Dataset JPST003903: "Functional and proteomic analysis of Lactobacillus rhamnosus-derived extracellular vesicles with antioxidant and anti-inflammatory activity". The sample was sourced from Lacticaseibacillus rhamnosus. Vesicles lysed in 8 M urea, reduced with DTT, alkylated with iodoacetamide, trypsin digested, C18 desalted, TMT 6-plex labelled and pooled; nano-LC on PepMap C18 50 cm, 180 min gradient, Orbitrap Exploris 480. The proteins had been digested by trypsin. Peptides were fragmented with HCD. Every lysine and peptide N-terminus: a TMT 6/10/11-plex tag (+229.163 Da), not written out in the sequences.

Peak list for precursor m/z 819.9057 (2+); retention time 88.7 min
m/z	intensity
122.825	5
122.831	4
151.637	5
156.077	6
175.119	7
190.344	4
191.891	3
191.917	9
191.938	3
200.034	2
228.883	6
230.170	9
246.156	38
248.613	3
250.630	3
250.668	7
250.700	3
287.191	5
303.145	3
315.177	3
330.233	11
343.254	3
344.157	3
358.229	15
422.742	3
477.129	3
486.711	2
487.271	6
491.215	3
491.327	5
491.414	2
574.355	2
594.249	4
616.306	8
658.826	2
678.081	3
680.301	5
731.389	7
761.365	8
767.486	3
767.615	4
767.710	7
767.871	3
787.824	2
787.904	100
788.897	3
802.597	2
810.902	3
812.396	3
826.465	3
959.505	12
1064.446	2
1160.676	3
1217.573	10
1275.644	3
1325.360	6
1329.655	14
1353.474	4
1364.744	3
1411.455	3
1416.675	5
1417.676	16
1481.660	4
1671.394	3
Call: GAPFEIDTAM[+15.9949]DAR (confidence 99%)
Calculated mass: 1637.7922 Da
Cleavages seen: 6 of 12
Observed mass: 1637.797 Da
Peaks accounted for:
p-CH4SO^2+ 787.904
y2 246.156
b2 358.229
b11-CH4SO 1329.655
b7 959.505
a2 330.233
y11-CH4SO 1217.573
cleaved tag 230.170
y6-CH4SO 616.306
b5 731.389
y1 175.119
b1 287.191
y6 680.301
b6-H2O 826.465
p-H2O^2+ 810.902
y3-NH3 344.157